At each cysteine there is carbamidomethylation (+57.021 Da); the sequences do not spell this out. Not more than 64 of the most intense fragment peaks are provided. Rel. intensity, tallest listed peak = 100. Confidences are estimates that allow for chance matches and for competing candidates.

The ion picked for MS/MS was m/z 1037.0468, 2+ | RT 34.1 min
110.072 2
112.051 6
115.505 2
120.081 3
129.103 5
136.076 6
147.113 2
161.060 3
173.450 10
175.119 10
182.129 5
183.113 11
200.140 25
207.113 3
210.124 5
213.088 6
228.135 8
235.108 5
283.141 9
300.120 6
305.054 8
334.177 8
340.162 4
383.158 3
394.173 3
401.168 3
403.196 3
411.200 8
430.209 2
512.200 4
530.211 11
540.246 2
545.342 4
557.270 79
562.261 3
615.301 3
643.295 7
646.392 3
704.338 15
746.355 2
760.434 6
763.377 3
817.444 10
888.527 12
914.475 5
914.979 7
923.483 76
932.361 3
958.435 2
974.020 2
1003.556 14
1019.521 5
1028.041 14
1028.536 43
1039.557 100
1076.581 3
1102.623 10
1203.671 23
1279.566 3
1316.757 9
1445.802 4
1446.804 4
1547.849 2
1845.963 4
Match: QVPDSTEITVDKNTGTLVR
Assignment confidence: high, 99%
Modifications: none | Molecular formula: C87H149N25O33 | Error: +2.0 ppm | Bond coverage: 12 of 18 | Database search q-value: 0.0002 | Observed mass: 2072.079 Da
Explained peaks: 175.119: y1, 545.342: y5, 646.392: y6, 760.434: y7, 888.527: y8, 1003.556: y9, 1102.623: y10, 1203.671: y11, 1316.757: y12, 1445.802: y13, 817.444: y15(2+), 1845.963: y17, 923.483: y17(2+), 228.135: b2, 914.475: y17-H2O(2+), 914.979: y17-NH3(2+), 210.124: b2-H2O, 200.140: a2, 1028.041: parent-H2O(2+), 1028.536: parent-NH3(2+), 213.088: PD internal, 300.120: PDS internal, 401.168: PDST internal, 530.211: PDSTE internal, 643.295: PDSTEI internal, 1446.804: y13+i

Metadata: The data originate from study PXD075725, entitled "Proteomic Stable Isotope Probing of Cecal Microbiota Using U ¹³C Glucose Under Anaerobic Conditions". Recorded for this sample: organism: mouse cecal microbiota; treatment: 100% U-13C glucose labelling; medium: deoxygenated M9 medium with 0.3 g/L sodium thioglycolate; setting: anaerobic incubation. Digested with trypsin. Instrument and fragmentation method: Orbitrap Fusion Lumos, HCD.